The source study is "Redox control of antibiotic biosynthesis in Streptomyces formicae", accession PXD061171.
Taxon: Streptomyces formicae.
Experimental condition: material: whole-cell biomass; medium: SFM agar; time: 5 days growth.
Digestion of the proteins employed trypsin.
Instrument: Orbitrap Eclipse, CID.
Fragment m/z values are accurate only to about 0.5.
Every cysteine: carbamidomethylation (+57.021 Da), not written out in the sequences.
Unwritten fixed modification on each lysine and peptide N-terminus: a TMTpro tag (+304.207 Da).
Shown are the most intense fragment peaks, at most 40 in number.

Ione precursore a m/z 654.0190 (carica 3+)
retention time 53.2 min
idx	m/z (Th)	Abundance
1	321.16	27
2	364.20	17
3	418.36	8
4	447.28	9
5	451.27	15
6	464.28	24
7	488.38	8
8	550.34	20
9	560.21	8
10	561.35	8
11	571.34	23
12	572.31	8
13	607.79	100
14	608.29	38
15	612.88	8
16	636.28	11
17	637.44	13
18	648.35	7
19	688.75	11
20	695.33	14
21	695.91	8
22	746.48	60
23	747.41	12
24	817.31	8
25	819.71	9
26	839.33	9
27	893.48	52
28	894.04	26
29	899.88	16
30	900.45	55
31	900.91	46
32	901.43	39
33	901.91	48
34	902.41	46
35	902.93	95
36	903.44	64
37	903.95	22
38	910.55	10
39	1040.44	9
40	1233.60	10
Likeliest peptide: AALADASEAERPGLER (prob. 0.99)
Modified residues: only the fixed ones
Formula: C76[13C]7H139N23[15N]2O29
Explained intensity: 36%
Bond coverage: 8 of 15
Order taken from the database: A1-A2, A4-D5, S7-E8, A9-E10, P12-E15
Identified fragments: 364.20 y6^2+, 447.28 b2, 464.28 y8^2+, 560.21 b3, 571.34 y5, 607.79 y11^2+, 648.35 prec-18^3+, 695.33 b11^2+, 746.48 b5, 747.41 b5 isotope, 817.31 b6, 839.33 y7-17, 893.48 b15^2+, 910.55 y8-17, 1233.60 b10